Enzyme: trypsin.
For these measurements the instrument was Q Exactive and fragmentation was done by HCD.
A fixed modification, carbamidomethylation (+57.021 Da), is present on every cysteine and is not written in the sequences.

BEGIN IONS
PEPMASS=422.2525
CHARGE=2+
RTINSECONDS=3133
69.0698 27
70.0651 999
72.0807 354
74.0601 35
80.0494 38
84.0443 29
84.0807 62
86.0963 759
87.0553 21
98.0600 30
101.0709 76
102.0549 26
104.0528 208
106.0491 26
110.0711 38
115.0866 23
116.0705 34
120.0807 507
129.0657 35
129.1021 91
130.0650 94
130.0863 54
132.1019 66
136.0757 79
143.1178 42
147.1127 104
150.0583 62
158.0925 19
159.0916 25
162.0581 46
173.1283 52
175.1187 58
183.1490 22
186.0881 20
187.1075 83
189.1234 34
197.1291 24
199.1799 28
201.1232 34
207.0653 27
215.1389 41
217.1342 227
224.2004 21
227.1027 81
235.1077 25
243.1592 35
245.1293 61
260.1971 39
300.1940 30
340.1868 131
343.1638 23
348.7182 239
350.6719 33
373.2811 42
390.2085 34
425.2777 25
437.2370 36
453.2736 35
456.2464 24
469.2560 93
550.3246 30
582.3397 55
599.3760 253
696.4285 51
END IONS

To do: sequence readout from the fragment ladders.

Precursor m/z 422.2525 at 2+ works out to 842.490 Da neutral mass.

y series | from C-terminus | start H2O + H+ (19.018):
y1 147.1127: +128.0949 = K
y2 260.1971: +113.0844 = L/I
y3 373.2811: +113.0840 = L/I
y5 599.3760: +226.0949 = a gap consistent with E + P
y6 696.4285: +97.0525 = P
Step from the final y ion to the whole peptide (MH+): 147.07 = F

The steps fix FP[226.0949]LLK, where a mass stands for residues that they leave open. Leu and Ile weigh the same, so both are written L.

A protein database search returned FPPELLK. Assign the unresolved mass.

226.0949 = PE (calculated 226.095)
Its calculated mass is 842.490 Da, and the precursor gives 842.490.

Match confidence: very likely
Explained peaks: y1 = 147.1127; y2 = 260.1971; y3 = 373.2811; y5 = 599.3760; y5++ = 300.1940; y6 = 696.4285; y6++ = 348.7182; b2 = 245.1293; y1-H2O = 129.1021; y1-NH3 = 130.0863; a2 = 217.1342; internal PE = 227.1027; internal PEL = 340.1868; internal PPEL = 437.2370; internal PELL = 453.2736; internal PPELL = 550.3246; Imm-P = 70.0651; Imm-E-H2O = 84.0443; Imm-K-NH3 = 84.0807; Imm-L/I = 86.0963; Imm-E = 102.0549; Imm-F = 120.0807